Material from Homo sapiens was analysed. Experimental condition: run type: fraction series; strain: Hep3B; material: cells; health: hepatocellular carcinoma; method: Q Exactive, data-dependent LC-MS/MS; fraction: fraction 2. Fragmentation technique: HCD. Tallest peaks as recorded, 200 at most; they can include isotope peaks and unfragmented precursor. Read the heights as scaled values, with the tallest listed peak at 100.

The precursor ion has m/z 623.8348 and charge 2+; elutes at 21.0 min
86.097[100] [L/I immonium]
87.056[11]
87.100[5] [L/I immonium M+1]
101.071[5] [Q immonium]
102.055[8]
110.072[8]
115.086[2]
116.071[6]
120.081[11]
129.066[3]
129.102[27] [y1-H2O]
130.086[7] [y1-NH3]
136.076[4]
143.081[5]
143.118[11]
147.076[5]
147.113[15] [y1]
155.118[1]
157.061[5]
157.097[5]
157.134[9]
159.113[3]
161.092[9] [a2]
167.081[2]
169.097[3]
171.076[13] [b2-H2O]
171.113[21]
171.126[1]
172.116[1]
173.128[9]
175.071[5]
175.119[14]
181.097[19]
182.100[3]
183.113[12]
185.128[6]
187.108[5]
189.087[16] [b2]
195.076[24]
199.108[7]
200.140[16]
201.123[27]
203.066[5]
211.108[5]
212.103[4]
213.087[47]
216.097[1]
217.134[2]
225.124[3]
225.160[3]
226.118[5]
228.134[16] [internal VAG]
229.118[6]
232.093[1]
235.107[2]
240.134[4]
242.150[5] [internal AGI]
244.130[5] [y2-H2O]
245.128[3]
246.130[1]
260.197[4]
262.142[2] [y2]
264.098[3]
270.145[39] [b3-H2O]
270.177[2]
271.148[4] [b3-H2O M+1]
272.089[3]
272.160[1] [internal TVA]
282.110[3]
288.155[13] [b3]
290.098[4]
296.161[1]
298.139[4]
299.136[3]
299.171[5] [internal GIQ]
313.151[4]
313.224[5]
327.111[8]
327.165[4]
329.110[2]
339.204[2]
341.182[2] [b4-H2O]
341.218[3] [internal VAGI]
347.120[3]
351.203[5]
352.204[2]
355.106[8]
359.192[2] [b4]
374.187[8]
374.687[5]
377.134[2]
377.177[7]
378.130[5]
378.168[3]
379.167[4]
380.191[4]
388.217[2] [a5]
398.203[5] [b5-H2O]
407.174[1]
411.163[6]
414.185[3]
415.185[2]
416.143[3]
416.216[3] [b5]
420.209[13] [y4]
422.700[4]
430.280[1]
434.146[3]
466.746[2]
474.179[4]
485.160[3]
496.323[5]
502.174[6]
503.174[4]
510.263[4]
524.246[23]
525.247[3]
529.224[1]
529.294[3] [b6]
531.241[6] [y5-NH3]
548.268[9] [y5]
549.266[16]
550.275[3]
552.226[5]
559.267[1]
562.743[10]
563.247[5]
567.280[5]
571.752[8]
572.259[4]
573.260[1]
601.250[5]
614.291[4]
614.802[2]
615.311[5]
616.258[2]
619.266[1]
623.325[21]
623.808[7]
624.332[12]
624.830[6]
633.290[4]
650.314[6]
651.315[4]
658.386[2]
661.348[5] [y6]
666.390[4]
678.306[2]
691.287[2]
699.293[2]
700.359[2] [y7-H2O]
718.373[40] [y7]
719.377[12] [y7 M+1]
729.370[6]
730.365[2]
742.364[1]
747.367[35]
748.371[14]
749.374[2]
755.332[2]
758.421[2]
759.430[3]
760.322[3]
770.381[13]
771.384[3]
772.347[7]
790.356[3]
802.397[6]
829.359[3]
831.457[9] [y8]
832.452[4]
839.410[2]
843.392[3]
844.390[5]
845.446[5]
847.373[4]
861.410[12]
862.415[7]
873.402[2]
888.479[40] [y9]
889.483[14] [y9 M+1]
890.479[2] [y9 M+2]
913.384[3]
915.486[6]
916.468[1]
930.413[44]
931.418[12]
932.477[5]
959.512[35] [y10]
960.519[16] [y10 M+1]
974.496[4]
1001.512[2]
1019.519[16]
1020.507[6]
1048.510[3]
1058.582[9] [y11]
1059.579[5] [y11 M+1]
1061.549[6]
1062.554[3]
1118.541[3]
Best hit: STVAGIGIQGTDK
How sure: 0.99
Mods: none | Molecular formula: C52H91N15O20 | Calculated monoisotopic mass: 1245.6565 Da | From protein: NHL repeat-containing protein 2 (NHLRC2, Q8NBF2) | Position in protein: 312-324 | Species: Homo sapiens | Neutral mass: 1245.655 Da | Residues whose order the peaks leave open: S1-T2, G10-T11